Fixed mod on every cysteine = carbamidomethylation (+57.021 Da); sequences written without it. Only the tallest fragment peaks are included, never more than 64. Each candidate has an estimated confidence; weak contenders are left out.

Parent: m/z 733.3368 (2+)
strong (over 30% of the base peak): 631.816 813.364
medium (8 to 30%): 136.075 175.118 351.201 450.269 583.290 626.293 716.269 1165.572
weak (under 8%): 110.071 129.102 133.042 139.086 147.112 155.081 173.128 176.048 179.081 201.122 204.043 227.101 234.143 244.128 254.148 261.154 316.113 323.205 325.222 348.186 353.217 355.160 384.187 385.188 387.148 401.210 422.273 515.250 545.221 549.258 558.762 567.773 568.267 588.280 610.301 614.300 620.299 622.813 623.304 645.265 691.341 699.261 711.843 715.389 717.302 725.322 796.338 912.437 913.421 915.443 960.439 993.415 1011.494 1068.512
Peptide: [Carbamyl]-CPPGVVPACHNSK
Reliability: confident
Modifications: carbamylation on the N-terminus
Chemical formula: C60H96N20O19S2
Monoisotopic mass: 1464.6602 Da
Intensity explained: 58%
From protein: Fatty acid synthase (FASN, P49327)
Position in protein: 634-646
Measured neutral mass: 1464.659 Da
Residues whose order the peaks leave open: P7-H10
Labelled peaks:
imm(H)	110.071
y1-H2O	129.102
imm(C(cam))	133.042
y1	147.112
int. PG	155.081
a1	176.048
b1	204.043
y2	234.143
int. PGV	254.148
y3	348.186
int. PPGV	351.201
int. PGVV	353.217
int. PPGVV	450.269
y11++	583.290
y12-H2O++	622.813
y12-NH3++	623.304
y12++	631.816
y7-NH3	796.338
y7	813.364
y8	912.437
y9	1011.494
y10	1068.512
y11	1165.572

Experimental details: Taxon: Homo sapiens. Fragmentation was done with HCD.